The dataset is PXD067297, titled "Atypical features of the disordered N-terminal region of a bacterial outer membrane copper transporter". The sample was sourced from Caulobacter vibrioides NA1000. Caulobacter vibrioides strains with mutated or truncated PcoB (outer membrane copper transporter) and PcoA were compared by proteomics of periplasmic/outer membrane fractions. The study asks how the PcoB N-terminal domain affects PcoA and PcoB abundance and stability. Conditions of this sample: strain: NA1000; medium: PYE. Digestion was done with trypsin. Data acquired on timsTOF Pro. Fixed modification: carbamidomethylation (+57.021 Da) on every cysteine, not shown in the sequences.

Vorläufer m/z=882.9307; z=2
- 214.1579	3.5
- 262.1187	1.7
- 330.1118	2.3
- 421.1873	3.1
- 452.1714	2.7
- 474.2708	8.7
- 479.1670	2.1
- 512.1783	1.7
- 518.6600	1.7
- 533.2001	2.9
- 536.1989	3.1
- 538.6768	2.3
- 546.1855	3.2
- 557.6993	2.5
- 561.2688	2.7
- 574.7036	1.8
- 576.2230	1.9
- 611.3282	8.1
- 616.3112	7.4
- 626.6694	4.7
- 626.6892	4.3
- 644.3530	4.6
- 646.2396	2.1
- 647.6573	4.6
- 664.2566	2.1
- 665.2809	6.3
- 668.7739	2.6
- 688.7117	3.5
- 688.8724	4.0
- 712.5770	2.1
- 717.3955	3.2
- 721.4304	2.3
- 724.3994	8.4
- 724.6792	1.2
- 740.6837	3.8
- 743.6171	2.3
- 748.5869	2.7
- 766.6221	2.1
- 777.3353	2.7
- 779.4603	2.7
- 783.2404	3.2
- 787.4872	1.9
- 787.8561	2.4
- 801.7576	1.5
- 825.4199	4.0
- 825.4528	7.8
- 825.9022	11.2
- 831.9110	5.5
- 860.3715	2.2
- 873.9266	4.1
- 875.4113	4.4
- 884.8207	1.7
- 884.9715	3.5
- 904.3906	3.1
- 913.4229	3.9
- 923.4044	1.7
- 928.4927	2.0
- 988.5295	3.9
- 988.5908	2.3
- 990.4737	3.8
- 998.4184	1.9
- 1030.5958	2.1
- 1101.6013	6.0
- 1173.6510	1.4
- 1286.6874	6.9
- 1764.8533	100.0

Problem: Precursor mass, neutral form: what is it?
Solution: The value is 1763.847 Da, the product of (m/z − 1.00728) and 2.

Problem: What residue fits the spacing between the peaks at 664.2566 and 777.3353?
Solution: Delta = 113.0787; match: leucine or isoleucine (L/I) (residue mass 113.0841).

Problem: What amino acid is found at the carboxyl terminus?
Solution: It is arginine (R).

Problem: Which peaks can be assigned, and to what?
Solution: [(474.27, "y(4)"), (611.33, "y(5)"), (724.40, "y(6)"), (825.45, "y(7)"), (988.53, "y(8)"), (1101.60, "y(9)"), (1286.69, "y(12)"), (825.42, "y(15)^2"), (536.20, "b(5)"), (664.26, "b(7)"), (777.34, "b(8)"), (646.24, "b(7)-H2O"), (873.93, "prec-H2O^2"), (1764.85, "prec"), (262.12, "int FGG")]

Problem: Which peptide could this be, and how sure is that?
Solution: DTDFGGALYTLHLGER
Estimated confidence: 99%

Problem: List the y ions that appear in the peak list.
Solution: y4, y5, y6, y7, y8, y9, y12 and y15.

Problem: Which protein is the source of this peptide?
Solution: GNAT-family holdfast biogenesis protein HfsK (hfsK, A0A0H3CE47), residues 225 to 240.

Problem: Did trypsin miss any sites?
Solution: No missed cleavages.